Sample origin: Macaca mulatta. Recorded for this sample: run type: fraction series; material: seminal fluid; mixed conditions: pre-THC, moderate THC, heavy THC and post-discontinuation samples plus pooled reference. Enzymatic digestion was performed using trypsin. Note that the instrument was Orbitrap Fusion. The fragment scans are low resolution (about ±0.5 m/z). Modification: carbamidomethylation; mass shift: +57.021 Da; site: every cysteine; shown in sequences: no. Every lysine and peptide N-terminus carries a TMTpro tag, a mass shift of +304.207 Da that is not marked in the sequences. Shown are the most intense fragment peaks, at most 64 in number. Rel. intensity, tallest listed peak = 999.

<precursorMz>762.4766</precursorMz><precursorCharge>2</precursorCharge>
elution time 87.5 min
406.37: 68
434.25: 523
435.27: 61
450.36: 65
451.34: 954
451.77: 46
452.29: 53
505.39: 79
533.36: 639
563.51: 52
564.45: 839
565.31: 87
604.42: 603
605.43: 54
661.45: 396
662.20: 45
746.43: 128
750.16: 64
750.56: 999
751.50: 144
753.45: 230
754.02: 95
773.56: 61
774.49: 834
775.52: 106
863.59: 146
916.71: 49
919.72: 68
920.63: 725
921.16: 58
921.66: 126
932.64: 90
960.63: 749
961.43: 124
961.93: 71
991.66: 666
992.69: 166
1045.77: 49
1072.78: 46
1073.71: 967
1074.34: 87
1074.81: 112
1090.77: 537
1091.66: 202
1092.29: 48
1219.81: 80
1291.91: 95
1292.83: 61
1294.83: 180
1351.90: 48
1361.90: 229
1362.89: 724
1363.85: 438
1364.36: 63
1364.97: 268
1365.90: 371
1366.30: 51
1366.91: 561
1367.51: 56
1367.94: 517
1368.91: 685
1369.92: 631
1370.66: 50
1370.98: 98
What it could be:
1) EVAGLWIK	99%
Modifications: only the fixed ones
Elemental formula: C60[13C]14H120N12[15N]4O17
Theoretical neutral mass: 1522.9368 Da
Precursor error: +1.2 ppm
Explained intensity: 63%
Bonds covered: 7 of 7
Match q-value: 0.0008
Precursor neutral mass: 1522.939 Da
Residues whose order the peaks leave open: none
Peak identities: a1 (406.37); b1 (434.25); b1 isotope (435.27); y1 (451.34); a2 (505.39); b2 (533.36); y2 (564.45); y2 isotope (565.31); b3 (604.42); b3 isotope (605.43); b4 (661.45); y3 (750.56); y3 isotope (751.50); prec-18^2 (753.45); b5 (774.49); b5 isotope (775.52); y4 (863.59); y5 (920.63); a6 (932.64); b6 (960.63); b6 isotope (961.43); y6 (991.66); y6 isotope (992.69); a7 (1045.77); y7-18 (1072.78); b7 (1073.71); y7 (1090.77); y7 isotope (1091.66)